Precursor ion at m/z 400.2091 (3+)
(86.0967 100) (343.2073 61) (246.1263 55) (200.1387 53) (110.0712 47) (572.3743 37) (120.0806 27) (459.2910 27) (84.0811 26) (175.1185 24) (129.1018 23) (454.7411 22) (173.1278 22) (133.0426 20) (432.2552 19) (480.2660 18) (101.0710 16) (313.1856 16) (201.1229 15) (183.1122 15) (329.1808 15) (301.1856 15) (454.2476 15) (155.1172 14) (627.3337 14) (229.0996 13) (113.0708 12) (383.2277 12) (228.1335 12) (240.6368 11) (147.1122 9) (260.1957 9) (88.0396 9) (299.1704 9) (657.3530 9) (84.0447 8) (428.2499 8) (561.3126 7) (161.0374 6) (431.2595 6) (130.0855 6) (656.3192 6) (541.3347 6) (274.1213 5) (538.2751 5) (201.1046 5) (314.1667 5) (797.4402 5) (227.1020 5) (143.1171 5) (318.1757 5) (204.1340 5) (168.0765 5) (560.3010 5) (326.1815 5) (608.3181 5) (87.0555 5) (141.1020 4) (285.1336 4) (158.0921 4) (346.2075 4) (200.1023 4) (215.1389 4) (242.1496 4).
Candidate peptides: {"C(+57.02)LQGLFHPAR": "very strong"}
PTMs: carbamidomethylation on C1
Chemical formula: C53H83N17O13S
Monoisotopic mass: 1197.6077 Da
Error: -1.9 ppm
Share of listed intensity explained: 48%
Protein: Splicing factor 3B subunit 1 (SF3B1, O75533)
Location: 1250-1259
Taxon: Homo sapiens
Measured neutral mass: 1197.605 Da
Order not fixed by the main ion series: C1-L2, G4-L5, P8-A9
Peaks accounted for:
* 84.0447 = imm. Q-NH3
* 86.0967 = imm. L/I
* 101.0710 = imm. Q
* 110.0712 = imm. H
* 120.0806 = imm. F
* 133.0426 = a1
* 158.0921 = y1-NH3
* 175.1185 = y1
* 240.6368 = y4^2
* 242.1496 = LQ internal
* 246.1263 = a2
* 274.1213 = b2
* 285.1336 = FH internal
* 299.1704 = LQG internal
* 314.1667 = y5^2
* 326.1815 = y3-NH3
* 343.2073 = y3
* 454.7411 = y8-NH3^2
* 480.2660 = y4
* 627.3337 = y5
* 797.4402 = y7

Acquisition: The sample originates from Homo sapiens. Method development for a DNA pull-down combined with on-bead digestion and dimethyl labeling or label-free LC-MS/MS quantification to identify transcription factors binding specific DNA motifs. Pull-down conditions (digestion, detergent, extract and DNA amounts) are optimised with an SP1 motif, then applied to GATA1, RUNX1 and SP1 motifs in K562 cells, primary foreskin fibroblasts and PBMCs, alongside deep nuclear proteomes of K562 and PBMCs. Experimental condition: strain: K562; treatment: none (nuclear proteome); extract: nuclear extract, FASP digest; method: label-free, SAX fractionation; fraction: SAX pH 11. MS/MS fragmentation: HCD.